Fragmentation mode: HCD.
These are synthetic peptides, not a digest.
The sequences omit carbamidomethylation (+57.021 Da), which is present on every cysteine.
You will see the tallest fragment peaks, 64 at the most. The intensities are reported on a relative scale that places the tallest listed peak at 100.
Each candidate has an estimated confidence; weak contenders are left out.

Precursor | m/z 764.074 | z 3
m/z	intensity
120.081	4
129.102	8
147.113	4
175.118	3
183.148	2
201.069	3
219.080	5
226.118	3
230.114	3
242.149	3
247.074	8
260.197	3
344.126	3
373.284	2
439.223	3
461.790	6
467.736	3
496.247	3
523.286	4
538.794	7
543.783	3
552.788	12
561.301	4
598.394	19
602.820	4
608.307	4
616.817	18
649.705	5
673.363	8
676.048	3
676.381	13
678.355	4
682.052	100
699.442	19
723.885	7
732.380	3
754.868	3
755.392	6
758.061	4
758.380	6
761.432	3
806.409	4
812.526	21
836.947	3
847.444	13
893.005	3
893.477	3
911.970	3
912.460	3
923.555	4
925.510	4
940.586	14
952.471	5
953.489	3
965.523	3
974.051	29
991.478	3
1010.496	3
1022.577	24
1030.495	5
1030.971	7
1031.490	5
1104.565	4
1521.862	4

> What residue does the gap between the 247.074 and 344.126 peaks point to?
The gap is 97.052, which matches proline (P), residue mass 97.053.

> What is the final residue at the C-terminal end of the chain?
Lysine, symbol K.

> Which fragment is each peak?
147.113 y1 +K
260.197 y2 +L
373.284 y3 +L
598.394 y5 +PQ
699.442 y6 +T
812.526 y7 +I
940.586 y8 +Q
1521.862 y15
761.432 y15²⁺
925.510 y18²⁺ +AEK
974.051 y19²⁺ +P
649.705 y19³⁺
1022.577 y20²⁺ +P
682.052 y20³⁺
247.074 b2 +MD
344.126 b3 +P
129.102 y1-H2O
923.555 y8-NH3
461.790 y8-H2O²⁺
965.523 y19-NH3²⁺
219.080 a2
758.061 prec-H2O³⁺
523.286 int PPAEK

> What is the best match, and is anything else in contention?
MDPPAEKPGEAGGLQITPQLLK
Match confidence: near certain